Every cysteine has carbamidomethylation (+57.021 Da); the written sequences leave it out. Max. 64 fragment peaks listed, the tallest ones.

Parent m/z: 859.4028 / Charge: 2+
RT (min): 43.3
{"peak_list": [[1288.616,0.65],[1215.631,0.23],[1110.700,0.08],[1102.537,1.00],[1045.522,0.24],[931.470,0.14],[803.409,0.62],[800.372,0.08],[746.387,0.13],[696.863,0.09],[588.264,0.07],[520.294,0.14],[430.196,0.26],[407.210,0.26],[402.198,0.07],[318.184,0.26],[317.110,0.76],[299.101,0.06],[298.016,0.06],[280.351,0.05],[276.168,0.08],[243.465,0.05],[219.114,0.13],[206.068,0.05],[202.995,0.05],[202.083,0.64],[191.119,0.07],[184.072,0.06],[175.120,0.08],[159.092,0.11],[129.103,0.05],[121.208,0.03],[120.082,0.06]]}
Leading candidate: (carb)-N(deam)SAIWGNQGPELMTR
Confidence in the match: very strong
Modifications: carbamylation on the N-terminus and deamidation on N1; Formula: C72H112N22O25S; Monoisotopic mass: 1716.7890 Da; Error: +1.2 ppm; Intensity explained: 68%; Cleavages seen: 11 of 14; Source protein: Alpha-1,4-N-acetylglucosaminyltransferase (A4GNT, Q9UNA3); Location: 216-230; Organism: Homo sapiens; Neutral mass: 1716.791 Da
What each peak is: 159.092 = W immonium, 175.120 = y1+, 276.168 = y2+, 299.101 = b3-H2O+, 317.110 = b3+, 402.198 = a4+, 407.210 = y3+, 430.196 = b4+, 520.294 = y4+, 746.387 = y6+, 803.409 = y7+, 931.470 = y8+, 1045.522 = y9+, 1102.537 = y10+, 1288.616 = y11+

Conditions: organism=Homo sapiens. The peptide ions were fragmented by HCD.